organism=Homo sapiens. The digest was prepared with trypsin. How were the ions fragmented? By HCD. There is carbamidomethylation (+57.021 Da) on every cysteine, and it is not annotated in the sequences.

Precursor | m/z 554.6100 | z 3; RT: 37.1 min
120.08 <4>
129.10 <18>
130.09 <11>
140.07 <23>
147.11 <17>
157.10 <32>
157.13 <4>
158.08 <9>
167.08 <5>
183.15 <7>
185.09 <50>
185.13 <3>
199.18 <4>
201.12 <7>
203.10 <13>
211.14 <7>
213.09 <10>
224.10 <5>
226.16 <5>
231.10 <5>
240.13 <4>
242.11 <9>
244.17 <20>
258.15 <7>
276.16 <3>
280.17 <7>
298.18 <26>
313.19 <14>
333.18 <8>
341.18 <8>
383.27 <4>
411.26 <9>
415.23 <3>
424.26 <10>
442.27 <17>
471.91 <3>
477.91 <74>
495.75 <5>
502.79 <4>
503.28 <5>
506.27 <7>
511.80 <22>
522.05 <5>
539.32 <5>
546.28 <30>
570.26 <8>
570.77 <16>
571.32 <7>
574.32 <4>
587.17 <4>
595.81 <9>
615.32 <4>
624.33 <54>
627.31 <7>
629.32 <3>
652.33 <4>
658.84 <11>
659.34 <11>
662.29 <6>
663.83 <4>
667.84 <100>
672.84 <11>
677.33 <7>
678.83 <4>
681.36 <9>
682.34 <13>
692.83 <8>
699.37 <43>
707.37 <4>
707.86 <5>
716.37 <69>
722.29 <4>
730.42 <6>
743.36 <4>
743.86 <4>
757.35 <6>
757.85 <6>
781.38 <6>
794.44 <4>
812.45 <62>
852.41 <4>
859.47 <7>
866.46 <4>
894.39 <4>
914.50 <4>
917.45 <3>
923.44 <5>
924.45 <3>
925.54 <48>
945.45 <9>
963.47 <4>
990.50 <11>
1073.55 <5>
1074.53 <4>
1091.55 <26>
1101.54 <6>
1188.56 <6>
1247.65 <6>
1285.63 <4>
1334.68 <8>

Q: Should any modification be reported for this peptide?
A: No.

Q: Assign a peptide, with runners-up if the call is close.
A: ETPSGVTMERAGLGEK
Chance of being right: 0.99

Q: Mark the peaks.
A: 667.84 [y13^2] | 477.91 [y14^3] | 716.37 [y14^2] | 624.33 [y12^2] | 546.28 [y10^2] | 1091.55 [y10] | 129.10 [y1-H2O] | 147.11 [y1] | 203.10 [a2] | 659.34 [y13-H2O^2 iso1] | 130.09 [y1-NH3] | 990.50 [y9] | 658.84 [y13-H2O^2] | 213.09 [b2-H2O] | 242.11 [internal PSG] | 595.81 [y11^2] | 1334.68 [y13] | 333.18 [y3] | 341.18 [internal PSGV] | 258.15 [y2-H2O] | 859.47 [y8] | 1247.65 [y12] | 730.42 [y7] | 495.75 [y9^2] | 224.10 [internal PSG-H2O] | 1073.55 [y10-H2O] | 231.10 [b2] | 707.86 [y14-H2O^2 iso1] | 503.28 [y5] | 615.32 [y12-H2O^2] | 1074.53 [y10-NH3] | 574.32 [y6] | 707.37 [y14-H2O^2] | 276.16 [y2]
Likely also present: SPLLQEPTPK [z=2] - 185.09 [b2] | 244.17 [y2] | 298.18 [b3] | 411.26 [b4] | 442.27 [y4] | 539.32 [b5] | 699.37 [y6] | 812.45 [y7] | 925.54 [y8]